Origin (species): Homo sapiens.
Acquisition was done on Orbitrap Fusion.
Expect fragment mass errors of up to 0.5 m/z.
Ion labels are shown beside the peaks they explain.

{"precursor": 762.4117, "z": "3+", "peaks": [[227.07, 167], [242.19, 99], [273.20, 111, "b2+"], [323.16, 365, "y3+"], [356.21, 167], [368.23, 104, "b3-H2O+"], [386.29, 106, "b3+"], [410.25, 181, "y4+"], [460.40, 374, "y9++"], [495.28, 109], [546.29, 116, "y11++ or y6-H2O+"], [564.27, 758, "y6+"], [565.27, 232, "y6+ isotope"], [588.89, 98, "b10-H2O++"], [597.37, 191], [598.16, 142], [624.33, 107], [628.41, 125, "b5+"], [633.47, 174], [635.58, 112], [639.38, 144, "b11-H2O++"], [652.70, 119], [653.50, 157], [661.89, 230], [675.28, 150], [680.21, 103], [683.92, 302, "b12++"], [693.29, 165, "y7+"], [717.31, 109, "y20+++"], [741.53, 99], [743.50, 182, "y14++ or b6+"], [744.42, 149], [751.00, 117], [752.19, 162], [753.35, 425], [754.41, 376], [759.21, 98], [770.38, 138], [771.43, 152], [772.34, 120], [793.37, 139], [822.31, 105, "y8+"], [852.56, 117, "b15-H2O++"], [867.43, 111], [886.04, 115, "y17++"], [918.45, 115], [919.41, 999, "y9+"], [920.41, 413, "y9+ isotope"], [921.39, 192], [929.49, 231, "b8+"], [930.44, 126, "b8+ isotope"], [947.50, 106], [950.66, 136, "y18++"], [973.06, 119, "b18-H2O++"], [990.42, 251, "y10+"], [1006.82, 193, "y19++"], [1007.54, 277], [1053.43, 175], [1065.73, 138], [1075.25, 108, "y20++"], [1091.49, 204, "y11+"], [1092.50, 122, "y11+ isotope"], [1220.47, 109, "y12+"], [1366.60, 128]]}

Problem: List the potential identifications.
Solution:
#1 K[+8.0142]K[+8.0142]LELDGEK[+8.0142]ETAPEEPGSPAK[+8.0142] (99%)

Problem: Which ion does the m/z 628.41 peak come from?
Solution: You are looking at b5+ at m/z 628.41, which corresponds to the first 5 residues (KKLEL), charge 1+.

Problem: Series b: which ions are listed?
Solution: b2, b3, b5, b8 and b12.

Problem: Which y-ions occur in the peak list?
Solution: y3, y4, y6, y7, y8, y9, y10, y11, y12, y17, y18, y19 and y20.

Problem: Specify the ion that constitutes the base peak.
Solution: The peak at m/z 919.41 is the ion y9+, which here means the last 9 residues (PEEPGSPAK), charge 1+.